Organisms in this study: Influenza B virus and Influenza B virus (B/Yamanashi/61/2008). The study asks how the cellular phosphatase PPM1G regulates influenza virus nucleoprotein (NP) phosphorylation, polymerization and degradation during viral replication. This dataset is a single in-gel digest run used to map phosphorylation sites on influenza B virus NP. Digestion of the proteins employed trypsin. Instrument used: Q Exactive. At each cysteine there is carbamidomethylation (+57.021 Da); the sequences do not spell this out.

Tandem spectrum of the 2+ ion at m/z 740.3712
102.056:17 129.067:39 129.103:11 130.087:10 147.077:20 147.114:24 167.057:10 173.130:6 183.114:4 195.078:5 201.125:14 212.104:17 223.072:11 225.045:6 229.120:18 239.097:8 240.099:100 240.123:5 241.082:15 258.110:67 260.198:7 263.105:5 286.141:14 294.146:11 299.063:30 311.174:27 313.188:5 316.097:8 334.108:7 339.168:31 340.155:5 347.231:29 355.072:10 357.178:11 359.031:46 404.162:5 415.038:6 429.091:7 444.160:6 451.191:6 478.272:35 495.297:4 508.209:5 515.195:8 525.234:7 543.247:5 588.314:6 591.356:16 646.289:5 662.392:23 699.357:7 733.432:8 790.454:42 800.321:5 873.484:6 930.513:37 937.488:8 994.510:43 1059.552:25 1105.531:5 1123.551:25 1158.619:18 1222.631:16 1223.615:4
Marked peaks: y1 +K = 147.114; y2 +I = 260.198; y3 +S = 347.231; y4 +M = 478.272; y5 +L = 591.356; y6 +A = 662.392; y7 +A = 733.432; y8 +G = 790.454; y9 +M(+15.99) = 937.488; y10 +G = 994.510; y11 +E = 1123.551; y12 +V = 1222.631; b2 +EQ = 258.110; b3 +V = 357.178; b5 +EG = 543.247; y1-H2O = 129.103; y1-NH3 = 130.087; y10-CH4SO = 930.513; y11-CH4SO = 1059.552; y12-CH4SO = 1158.619; b2-H2O = 240.099; b2-NH3 = 241.082; b3-H2O = 339.168; b3-NH3 = 340.155; b5-H2O = 525.234; b8-H2O = 800.321; a1 = 102.056; internal GA = 129.067; internal SI-CO = 173.130; internal SI-H2O = 183.114; internal SI = 201.125; internal VE = 229.120; internal VEG = 286.141; internal GAAL = 313.188; internal EGM(+15.99)-H2O = 316.097; internal EGM(+15.99) = 334.108
Possible sequences:
1. EQVEGM(+15.99)GAALMSIK [0.99]
Monoisotopic mass: 1478.7109 Da | Mass error: +11.4 ppm | Matched intensity: 72% | Bond coverage: 12 of 13 | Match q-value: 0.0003 | Species: Influenza B | Order not fixed by the main ion series: E1-Q2